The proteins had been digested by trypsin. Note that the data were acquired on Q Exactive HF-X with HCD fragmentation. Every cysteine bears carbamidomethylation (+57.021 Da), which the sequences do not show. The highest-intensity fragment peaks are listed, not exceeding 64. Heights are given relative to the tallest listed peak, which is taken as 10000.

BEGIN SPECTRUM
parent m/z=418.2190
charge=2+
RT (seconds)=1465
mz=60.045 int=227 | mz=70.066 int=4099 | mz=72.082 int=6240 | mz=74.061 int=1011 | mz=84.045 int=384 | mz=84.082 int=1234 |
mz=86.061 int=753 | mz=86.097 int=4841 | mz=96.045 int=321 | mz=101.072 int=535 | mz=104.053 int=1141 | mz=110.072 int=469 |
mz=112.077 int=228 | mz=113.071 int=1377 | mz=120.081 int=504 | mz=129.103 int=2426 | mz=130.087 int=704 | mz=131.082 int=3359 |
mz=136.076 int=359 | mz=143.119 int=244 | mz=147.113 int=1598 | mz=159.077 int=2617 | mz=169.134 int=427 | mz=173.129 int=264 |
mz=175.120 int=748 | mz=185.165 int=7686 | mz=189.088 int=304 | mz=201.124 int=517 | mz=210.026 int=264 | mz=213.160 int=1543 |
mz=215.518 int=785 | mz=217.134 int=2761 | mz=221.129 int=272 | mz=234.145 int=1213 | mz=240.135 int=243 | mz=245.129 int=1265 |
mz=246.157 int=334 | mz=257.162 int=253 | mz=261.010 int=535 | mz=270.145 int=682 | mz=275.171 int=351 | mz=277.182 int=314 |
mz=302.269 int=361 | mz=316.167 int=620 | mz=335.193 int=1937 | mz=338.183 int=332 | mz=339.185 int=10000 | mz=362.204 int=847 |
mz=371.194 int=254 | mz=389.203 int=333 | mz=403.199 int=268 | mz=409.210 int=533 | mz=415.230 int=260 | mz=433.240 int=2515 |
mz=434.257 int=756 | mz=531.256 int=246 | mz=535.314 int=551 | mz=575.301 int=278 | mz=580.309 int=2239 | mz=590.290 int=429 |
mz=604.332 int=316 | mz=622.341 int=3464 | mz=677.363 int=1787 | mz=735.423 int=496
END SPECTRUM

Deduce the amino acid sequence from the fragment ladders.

The precursor has m/z 418.2190 and charge 2+, which gives a neutral mass of 834.423 Da.

y series from the C-terminal end, starting value H2O + H+ (19.018):
y1 147.113: +128.095 = K
y2 275.171: +128.058 = Q
y3 362.204: +87.033 = S
y4 433.240: +71.036 = A
y5 580.309: +147.069 = F
y6 677.363: +97.054 = P
Spacing between the final y ion and MH+: 158.07 = a gap that may be A + S, or G + T (this step gives no order)

b ions read from the N-terminal end; the starting point is a proton (1.007):
b2 159.077: +158.070 = a gap that may be A + S, or G + T (this step gives no order)
b4 403.199: +244.122 = a gap that may be F + P, or L/I + M (this step gives no order)

What the steps support is <158.070>PFASQK; they leave the rest open.

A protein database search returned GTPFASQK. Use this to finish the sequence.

Gap 158.070 -> GT (158.069)
Its calculated mass is 834.424 Da, and the precursor gives 834.423.

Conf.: near certain
Annotated peaks: 339.185 y6(2+) | 70.066 imm(P) | 131.082 a2 | 159.077 b2 | 433.240 y4 | 129.103 y1-H2O | 580.309 y5 | 677.363 y6 | 147.113 y1 | 84.082 imm(K-NH3) | 74.061 imm(T) | 362.204 y3 | 130.087 y1-NH3 | 316.167 internal PFA | 101.072 imm(Q) | 120.081 imm(F) | 84.045 imm(Q-NH3) | 275.171 y2 | 403.199 b4 | 415.230 y4-H2O | 257.162 y2-H2O | 531.256 internal PFASQ | 60.045 imm(S)